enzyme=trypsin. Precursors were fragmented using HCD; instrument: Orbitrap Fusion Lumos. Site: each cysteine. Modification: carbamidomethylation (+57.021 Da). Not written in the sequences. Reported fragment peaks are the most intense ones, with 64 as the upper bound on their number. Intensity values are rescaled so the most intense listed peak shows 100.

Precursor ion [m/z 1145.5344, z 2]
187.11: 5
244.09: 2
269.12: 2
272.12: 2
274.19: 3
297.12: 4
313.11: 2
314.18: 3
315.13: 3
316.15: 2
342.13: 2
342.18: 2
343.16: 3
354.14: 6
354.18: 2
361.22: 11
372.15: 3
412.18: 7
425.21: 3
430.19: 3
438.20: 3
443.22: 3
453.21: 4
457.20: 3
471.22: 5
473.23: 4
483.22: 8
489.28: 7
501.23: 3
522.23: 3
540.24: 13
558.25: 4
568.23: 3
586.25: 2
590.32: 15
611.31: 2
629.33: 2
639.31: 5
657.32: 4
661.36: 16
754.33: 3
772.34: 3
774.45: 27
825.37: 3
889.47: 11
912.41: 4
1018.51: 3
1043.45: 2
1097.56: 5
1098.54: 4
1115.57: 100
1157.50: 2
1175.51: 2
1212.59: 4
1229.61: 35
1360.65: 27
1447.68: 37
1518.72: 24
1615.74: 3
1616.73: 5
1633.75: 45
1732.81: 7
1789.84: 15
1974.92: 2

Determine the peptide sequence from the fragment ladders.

Neutral precursor mass: 2289.054 Da, from m/z 1145.5344 at charge 2+.

The y ions, taken from the C-terminus, build up from water plus a proton (19.018):
y2 274.19: +255.17 = possibly R + V (order not shown)
y3 361.22: +87.03 = S
y4 489.28: +128.06 = Q
y5 590.32: +101.04 = T
y6 661.36: +71.04 = A
y7 774.45: +113.09 = L/I
y8 889.47: +115.02 = D
y9 1018.51: +129.04 = E
y10 1115.57: +97.06 = P
y11 1229.61: +114.04 = N
y12 1360.65: +131.04 = M
y13 1447.68: +87.03 = S
y14 1518.72: +71.04 = A
y15 1633.75: +115.03 = D
y16 1732.81: +99.06 = V
y17 1789.84: +57.03 = G
y? 1974.92: +185.08 = possibly A + N, or G + Q (order not shown)
Step from the final y ion to the whole peptide (MH+): 315.14 = possibly E + W (order not shown)

The b series is read from the N-terminus and starts from a proton (1.007):
b2 187.11: +186.10 = possibly S + V (order not shown)
b3 316.15: +129.04 = E
b? 430.19: +114.04 = tentatively N, or G + G
b? 501.23: +71.04 = A
b? 558.25: +57.02 = G
b? 657.32: +99.07 = V
b? 772.34: +115.02 = D
b? 1175.51: +403.17 = unidentified residues

So far the sequence reads [gap 186.10]E[gap 114.04]AGVDASMNPEDLATQS[gap 255.17], with masses in place of the unread parts. Mass does not tell L from I, so L stands for either.

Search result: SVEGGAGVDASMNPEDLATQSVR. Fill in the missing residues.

Gap 186.10 -> SV (186.100)
Gap 114.04 -> GG (114.043)
Gap 255.17 -> VR (255.170)
Total: 2289.054 Da calculated, 2289.054 Da from the precursor.

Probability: 99%
Matched peaks: 274.19 is y2, 361.22 is y3, 489.28 is y4, 590.32 is y5, 661.36 is y6, 774.45 is y7, 889.47 is y8, 1018.51 is y9, 1115.57 is y10, 1229.61 is y11, 1360.65 is y12, 1447.68 is y13, 1518.72 is y14, 1633.75 is y15, 1732.81 is y16, 1789.84 is y17, 1974.92 is y20, 187.11 is b2, 316.15 is b3, 430.19 is b5, 501.23 is b6, 558.25 is b7, 657.32 is b8, 772.34 is b9, 1175.51 is b13, 1097.56 is y10-H2O, 1098.54 is y10-NH3, 1212.59 is y11-NH3, 1615.74 is y15-H2O, 1616.73 is y15-NH3, 412.18 is b5-H2O, 483.22 is b6-H2O, 540.24 is b7-H2O, 639.31 is b8-H2O, 754.33 is b9-H2O, 825.37 is b10-H2O, 912.41 is b11-H2O, 1043.45 is b12-H2O, 1157.50 is b13-H2O, 473.23 is a6, 629.33 is a8, 244.09 is int(EGG), 272.12 is int(GVD), 315.13 is int(EGGA), 342.13 is int(PED), 343.16 is int(VEGG)